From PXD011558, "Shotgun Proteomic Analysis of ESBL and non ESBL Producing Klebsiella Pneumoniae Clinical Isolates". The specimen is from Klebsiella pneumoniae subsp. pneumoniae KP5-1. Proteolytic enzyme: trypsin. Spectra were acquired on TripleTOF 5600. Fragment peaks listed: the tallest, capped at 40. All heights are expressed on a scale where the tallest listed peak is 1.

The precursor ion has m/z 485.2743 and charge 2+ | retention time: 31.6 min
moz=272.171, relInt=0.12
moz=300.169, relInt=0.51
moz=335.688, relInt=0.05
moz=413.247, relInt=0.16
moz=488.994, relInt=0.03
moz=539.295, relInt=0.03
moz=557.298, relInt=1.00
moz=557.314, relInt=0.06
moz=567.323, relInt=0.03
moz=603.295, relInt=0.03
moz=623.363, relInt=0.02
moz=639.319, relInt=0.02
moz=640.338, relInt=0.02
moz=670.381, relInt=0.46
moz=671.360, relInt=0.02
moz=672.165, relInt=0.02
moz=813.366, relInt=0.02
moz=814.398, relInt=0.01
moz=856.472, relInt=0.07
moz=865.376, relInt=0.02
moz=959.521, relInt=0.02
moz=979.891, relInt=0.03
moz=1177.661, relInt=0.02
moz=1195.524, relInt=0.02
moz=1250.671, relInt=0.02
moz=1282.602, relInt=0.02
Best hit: LWIPGVER
How sure: 70%
Other candidates: something unlisted [30%]
Assigned peaks: y5 (557.298) | b2 (300.169) | y6 (670.381) | b3 (413.247) | a2 (272.171) | y7 (856.472) | y6^2 (335.688) | y5-H2O (539.295) | b5 (567.323)